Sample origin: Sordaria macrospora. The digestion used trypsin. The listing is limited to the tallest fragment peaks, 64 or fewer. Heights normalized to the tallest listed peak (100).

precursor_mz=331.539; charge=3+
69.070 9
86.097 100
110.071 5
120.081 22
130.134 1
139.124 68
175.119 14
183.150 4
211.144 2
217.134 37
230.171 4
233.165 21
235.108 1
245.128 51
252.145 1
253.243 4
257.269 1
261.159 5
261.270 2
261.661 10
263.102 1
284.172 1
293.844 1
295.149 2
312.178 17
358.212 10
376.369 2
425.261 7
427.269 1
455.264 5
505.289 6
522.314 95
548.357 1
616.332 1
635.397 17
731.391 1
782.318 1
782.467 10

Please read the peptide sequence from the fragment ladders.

Precursor m/z 331.539 at 3+ works out to 991.595 Da neutral mass.

For the y series, read from the C-terminus and start from water plus a proton (19.018):
y1 175.119: +156.101 = R
y2 312.178: +137.059 = H
y3 425.261: +113.083 = L/I
y4 522.314: +97.053 = P
y5 635.397: +113.083 = L/I
y6 782.467: +147.070 = F
Final y -> MH+: 210.14 = a gap consistent with L/I + P

b ions read from the N-terminal end; the starting point is a proton (1.007):
b2 211.144: +210.137 = a gap consistent with L/I + P
b3 358.212: +147.068 = F

These steps get as far as [gap 210.137]FLPLHR, leaving the gaps open. L is written for L/I.

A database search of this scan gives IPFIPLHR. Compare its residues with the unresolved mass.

210.137 = IP (calculated 210.137)
The peptide's calculated mass is 991.597 Da.

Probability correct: 99%
What each peak is:
86.097 imm(L/I)
110.071 imm(H)
120.081 imm(F)
175.119 y1
183.150 a2
211.144 b2
217.134 internal PF-28
233.165 internal FI-28
245.128 internal PF
261.159 internal FI
261.661 y4^2
293.844 y7^3
295.149 y2-17
312.178 y2
358.212 b3
425.261 y3
455.264 internal PFIP
505.289 y4-17
522.314 y4
635.397 y5
782.467 y6